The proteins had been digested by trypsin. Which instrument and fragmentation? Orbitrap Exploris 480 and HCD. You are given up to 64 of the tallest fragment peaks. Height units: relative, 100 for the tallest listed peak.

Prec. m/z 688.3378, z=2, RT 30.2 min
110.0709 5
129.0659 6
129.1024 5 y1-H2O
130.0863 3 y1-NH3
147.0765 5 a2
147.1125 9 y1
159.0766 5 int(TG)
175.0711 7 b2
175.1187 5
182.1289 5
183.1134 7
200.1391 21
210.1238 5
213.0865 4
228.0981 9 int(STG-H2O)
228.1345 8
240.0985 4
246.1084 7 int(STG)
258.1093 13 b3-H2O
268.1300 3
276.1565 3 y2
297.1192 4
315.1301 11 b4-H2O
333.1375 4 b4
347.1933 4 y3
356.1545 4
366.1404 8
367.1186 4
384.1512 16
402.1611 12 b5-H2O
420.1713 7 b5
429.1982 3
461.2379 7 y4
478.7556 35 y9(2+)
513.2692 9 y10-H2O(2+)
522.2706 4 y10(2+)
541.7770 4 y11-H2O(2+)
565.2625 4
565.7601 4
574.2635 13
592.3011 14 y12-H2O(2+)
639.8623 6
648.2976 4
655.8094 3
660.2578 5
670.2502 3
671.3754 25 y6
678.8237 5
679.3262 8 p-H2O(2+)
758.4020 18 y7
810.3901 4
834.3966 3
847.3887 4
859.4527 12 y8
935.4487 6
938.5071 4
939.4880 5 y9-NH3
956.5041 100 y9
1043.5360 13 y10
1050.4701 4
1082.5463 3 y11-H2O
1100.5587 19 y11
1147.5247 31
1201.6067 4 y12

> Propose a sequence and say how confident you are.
{"SSTGSPTSPINAEK": 0.99}
Likely also present: QVPDTSVQETDR/2 at m/z 687.83, with y1 175.1187, b2 228.1345, y5 648.2976, y7 834.3966, y8 935.4487, y9 1050.4701, y10 1147.5247